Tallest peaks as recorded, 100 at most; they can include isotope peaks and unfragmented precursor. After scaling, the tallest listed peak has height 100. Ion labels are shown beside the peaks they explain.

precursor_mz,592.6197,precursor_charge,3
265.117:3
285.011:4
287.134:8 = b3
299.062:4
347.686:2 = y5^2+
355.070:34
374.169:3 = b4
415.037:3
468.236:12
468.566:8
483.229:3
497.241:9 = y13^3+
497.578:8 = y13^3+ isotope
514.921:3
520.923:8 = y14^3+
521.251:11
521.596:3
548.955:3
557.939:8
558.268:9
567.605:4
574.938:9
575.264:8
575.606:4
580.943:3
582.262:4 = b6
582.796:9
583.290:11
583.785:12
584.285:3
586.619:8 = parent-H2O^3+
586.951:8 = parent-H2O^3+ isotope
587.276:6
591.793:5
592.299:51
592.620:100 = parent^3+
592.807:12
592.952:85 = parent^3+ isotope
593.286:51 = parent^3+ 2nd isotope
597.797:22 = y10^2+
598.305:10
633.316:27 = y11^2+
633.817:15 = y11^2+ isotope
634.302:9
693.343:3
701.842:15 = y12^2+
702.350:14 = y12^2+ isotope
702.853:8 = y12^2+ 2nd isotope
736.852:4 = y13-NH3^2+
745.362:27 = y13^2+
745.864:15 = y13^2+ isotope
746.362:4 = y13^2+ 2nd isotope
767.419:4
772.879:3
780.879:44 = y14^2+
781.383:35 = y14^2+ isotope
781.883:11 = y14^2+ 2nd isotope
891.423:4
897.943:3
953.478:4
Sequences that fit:
1) SQASHAGSQVESERFR | high, 90%
Modifications: none
Error: +1.5 ppm
Explained intensity: 65%
Backbone bonds with an ion: 6 of 15
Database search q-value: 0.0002
From protein: histidine kinase (MXAN_0612, Q1DEP3)
Residues: 35-50
Species: Myxococcus xanthus
Precursor neutral mass: 1774.837 Da
Residues the ladder does not order: S1-Q2, G7-E11, S12-R16

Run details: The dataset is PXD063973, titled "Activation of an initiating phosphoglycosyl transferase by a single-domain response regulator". The sample was prepared from Myxococcus xanthus DK 1622. The sample: strain: DK1622 background; material: cells. The protease used was trypsin. Fragmentation was carried out by HCD, with Orbitrap Exploris 480 as the instrument.